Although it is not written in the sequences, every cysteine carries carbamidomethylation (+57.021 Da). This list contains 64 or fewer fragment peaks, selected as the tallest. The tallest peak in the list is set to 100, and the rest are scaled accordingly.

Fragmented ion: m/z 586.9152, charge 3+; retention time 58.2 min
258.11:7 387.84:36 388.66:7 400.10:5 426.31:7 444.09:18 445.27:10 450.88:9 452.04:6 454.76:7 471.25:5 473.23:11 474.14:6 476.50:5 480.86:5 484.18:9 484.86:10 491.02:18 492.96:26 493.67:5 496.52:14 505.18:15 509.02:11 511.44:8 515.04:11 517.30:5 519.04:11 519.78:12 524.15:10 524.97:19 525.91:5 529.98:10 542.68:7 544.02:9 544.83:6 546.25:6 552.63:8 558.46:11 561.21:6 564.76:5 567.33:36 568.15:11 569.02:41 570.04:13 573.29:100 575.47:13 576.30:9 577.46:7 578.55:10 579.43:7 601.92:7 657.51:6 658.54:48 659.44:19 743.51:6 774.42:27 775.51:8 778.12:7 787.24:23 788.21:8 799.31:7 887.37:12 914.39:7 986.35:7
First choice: GEP(ox)GSP(ox)GENGAP(ox)GQM(ox)GPR
P(correct): 0.25
Alternatives: GEP(ox)GSP(ox)GENGAP(ox)GQMGP(ox)R (0.10)
Observed mass: 1757.724 Da
Ion assignments (top candidate): 573.29 = y11++, 658.54 = y13++, 387.84 = y7++, 774.42 = y7+, 787.24 = y16++, 444.09 = b5+, 509.02 = y10++, 578.55 = b13++, 484.18 = b11-H2O++, 775.51 = y7+ 13C, 914.39 = b10+, 601.92 = y12++

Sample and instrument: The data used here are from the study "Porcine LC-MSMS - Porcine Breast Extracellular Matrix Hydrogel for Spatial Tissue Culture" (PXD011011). The sample analysed here came from Sus scrofa domesticus. The sample: material: decellularized breast fatty tissue extracellular matrix. The peptides result from digestion with trypsin. Tandem mass spectra were obtained on LTQ Orbitrap Elite. The fragment scans are low resolution (about ±0.5 m/z).